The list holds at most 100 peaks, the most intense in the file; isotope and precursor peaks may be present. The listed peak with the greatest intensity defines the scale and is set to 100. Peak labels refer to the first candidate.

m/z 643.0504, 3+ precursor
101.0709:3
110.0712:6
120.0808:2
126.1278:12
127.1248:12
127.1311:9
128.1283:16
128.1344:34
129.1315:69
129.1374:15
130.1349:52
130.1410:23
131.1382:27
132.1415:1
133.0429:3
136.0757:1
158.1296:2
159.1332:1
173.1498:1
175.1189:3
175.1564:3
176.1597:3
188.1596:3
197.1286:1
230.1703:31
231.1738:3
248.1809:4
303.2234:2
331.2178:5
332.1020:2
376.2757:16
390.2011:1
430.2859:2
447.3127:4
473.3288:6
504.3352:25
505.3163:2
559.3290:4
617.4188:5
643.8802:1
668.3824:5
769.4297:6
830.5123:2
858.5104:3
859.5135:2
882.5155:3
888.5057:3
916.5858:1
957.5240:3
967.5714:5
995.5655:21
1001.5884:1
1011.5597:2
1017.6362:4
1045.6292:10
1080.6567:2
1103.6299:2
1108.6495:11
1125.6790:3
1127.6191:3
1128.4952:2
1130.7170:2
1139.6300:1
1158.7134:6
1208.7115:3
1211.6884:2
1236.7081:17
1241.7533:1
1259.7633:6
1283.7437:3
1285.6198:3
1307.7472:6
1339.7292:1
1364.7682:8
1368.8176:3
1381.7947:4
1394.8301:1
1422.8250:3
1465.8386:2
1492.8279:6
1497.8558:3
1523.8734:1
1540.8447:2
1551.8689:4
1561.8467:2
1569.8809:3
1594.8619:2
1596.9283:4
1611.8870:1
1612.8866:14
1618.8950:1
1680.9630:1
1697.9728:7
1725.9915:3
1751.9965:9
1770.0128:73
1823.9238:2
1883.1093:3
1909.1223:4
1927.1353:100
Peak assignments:
reporter: 126.1278
reporter: 127.1248
reporter: 127.1311
reporter: 128.1283
reporter: 128.1344
reporter: 129.1315
reporter: 129.1374
reporter: 130.1349
reporter: 130.1410
reporter: 131.1382
reporter isotope: 132.1415
imm. Y: 136.0757
cleaved tag: 230.1703
cleaved tag isotope: 231.1738
a1: 303.2234
b1: 331.2178
y1: 376.2757
b2: 430.2859
y2: 505.3163
b3: 559.3290
y3: 668.3824
y4: 769.4297
y5: 882.5155
b4: 916.5858
y6: 1011.5597
a5: 1017.6362
b5: 1045.6292
a6: 1130.7170
b6: 1158.7134
b7-H2O: 1241.7533
b7: 1259.7633
y7: 1368.8176
a8: 1394.8301
b8: 1422.8250
y8: 1497.8558
a9: 1523.8734
b9: 1551.8689
y9: 1596.9283
precursor: 1927.1353
Top candidate: [TMT6plex]-TVEK[TMT6plex]ELTYEK[TMT6plex]
Confidence: high
Lower-ranked matches: none
Modifications: a TMT 6/10/11-plex tag on the N-terminus, a TMT 6/10/11-plex tag on K4 and a TMT 6/10/11-plex tag on K10; Formula: C79[13C]12H150N15[15N]3O26; Precursor mass error: +0.6 ppm; Intensity explained: 61%; Bond coverage: 9 of 9; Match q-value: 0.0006; Organism: Homo sapiens

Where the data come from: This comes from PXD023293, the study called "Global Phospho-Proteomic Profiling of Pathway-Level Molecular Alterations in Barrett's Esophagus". The sample was taken from Homo sapiens. Experimental condition: material: esophageal biopsy; multiplexed: Barrett's esophagus, paired adjacent normal and non-Barrett's control biopsies. Cleaved with trypsin. Recorded on Q Exactive HF-X. Fragment peaks have been charge-reduced to 1+ wherever their charge could be determined.